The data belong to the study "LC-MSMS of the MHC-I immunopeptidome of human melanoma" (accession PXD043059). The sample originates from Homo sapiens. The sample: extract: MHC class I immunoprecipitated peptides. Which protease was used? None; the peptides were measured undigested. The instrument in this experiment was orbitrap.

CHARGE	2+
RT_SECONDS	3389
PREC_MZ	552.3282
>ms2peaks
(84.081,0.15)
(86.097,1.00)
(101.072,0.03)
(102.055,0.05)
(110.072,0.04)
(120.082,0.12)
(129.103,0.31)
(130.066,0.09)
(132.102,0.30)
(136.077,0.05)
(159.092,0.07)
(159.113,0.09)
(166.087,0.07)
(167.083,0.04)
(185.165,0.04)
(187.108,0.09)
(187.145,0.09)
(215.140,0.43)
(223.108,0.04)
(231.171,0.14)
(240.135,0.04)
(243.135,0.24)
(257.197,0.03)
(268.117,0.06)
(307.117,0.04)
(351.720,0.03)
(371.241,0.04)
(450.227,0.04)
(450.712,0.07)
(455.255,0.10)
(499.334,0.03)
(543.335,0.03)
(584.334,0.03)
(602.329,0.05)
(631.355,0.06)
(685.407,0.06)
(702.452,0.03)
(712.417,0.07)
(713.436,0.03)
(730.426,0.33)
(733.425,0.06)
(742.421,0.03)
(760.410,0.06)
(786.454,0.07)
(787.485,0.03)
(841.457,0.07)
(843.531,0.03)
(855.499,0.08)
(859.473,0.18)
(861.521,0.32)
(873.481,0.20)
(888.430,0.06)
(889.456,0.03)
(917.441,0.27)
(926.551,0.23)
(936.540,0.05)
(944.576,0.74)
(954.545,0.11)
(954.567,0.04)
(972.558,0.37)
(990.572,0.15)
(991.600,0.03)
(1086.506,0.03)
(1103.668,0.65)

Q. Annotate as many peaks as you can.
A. 132.102 y1, 231.171 y2, 733.425 y6, 861.521 y7, 990.572 y8, 243.135 b2, 685.407 b5, 786.454 b6, 873.481 b7, 972.558 b8, 954.545 b8-18, 215.140 a2, 159.113 int. SV-28, 187.108 int. SV, 257.197 int. KK, 84.081 imm. K-17, 86.097 imm. L/I, 102.055 imm. E, 159.092 imm. W

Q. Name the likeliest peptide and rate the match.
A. LEKKWTSVI, probability 99%

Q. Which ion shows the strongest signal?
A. You are looking at imm. L/I at m/z 86.097, which corresponds to the immonium ion of leucine or isoleucine.